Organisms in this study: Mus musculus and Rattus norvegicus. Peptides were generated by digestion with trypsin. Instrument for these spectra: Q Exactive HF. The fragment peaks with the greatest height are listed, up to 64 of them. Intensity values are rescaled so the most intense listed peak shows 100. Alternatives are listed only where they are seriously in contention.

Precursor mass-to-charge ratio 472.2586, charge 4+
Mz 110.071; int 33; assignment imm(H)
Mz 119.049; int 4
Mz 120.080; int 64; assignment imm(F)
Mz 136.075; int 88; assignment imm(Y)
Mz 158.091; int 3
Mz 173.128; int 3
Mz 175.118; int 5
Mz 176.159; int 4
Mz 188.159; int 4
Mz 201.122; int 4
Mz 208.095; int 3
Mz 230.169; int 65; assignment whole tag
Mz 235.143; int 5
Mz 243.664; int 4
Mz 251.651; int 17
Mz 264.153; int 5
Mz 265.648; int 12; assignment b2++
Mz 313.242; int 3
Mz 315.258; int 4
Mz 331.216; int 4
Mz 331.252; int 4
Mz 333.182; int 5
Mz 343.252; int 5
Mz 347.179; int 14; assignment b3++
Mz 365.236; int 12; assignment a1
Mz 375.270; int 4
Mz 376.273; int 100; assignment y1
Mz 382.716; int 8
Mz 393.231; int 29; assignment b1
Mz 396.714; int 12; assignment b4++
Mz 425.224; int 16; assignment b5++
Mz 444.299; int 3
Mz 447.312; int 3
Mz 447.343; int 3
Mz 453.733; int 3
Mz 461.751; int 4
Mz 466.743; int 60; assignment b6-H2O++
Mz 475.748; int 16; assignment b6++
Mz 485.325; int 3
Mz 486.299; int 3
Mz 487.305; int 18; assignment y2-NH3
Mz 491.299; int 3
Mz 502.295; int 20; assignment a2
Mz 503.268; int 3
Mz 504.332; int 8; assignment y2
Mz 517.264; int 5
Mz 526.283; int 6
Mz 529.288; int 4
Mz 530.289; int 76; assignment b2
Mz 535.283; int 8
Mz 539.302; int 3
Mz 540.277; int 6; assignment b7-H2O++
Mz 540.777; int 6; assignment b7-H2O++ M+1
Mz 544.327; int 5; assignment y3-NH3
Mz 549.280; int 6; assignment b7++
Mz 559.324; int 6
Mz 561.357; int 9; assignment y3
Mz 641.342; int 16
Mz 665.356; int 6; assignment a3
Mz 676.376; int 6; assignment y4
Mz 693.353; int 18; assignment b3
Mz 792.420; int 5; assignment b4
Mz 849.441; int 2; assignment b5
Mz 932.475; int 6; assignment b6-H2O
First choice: [TMT6plex]-YHYVGTFLDGQK[TMT6plex]
Probability correct: 99%
Calculated mass: 1885.0140 Da | Mass error: -4.6 ppm | Share of listed intensity explained: 81% | Cleavages seen: 11 of 11 | Neutral mass: 1885.005 Da | Stretches of unproven order: none